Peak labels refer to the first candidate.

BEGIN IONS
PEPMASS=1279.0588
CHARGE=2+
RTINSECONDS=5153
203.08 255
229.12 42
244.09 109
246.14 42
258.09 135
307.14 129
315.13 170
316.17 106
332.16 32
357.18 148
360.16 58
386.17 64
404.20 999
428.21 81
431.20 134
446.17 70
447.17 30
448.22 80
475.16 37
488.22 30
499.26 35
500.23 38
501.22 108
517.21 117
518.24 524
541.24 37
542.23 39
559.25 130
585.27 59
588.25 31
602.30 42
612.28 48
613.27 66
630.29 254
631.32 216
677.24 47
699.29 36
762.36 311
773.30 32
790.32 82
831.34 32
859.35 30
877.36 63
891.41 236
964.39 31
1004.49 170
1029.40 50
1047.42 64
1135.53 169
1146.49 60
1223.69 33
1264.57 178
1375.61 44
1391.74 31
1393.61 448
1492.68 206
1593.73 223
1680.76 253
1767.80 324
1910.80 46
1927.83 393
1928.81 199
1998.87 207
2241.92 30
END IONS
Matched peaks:
307.14: y2
404.20: y3
518.24: y4
631.32: y5
762.36: y6
891.41: y7
1004.49: y8
1135.53: y9
1264.57: y10
1393.61: y11
1492.68: y12
1593.73: y13
1680.76: y14
1767.80: y15
1927.83: y16
1998.87: y17
203.08: b2
316.17: b3
431.20: b4
559.25: b5
630.29: b6
790.32: b7
877.36: b8
964.39: b9
500.23: y4-H2O
501.22: y4-NH3
1375.61: y11-H2O
1910.80: y16-NH3
541.24: b5-H2O
542.23: b5-NH3
612.28: b6-H2O
613.27: b6-NH3
773.30: b7-NH3
1047.42: b10-H2O
1146.49: b11-H2O
602.30: a6
244.09: DQ internal
258.09: PC[Carbamidomethyl] internal
315.13: DQA internal
357.18: IDQ internal
428.21: IDQA internal
447.17: QAC[Carbamidomethyl]S internal
488.22: MIDQ internal
Best match: AMIDQAC[Carbamidomethyl]SSTVEEMLEMLNPC[Carbamidomethyl]K, probability 99%
Chemical formula: C103H173N27O38S5
Monoisotopic mass: 2556.1038 Da
Bond coverage: 19 of 21
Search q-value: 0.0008
Protein match: Uncharacterized protein (PSYICH_LOCUS2983, A0A9P0CMK9)
Precursor neutral mass: 2556.103 Da
Residues whose order the peaks leave open: A1-M2, C21-K22

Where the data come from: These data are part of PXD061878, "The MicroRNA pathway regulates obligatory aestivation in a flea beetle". Sample organism: Psylliodes chrysocephalus. The sample: material: whole body, adult females (pool of 4). The proteins underwent trypsin digestion. The instrument in this experiment was Q Exactive; ions were fragmented by HCD.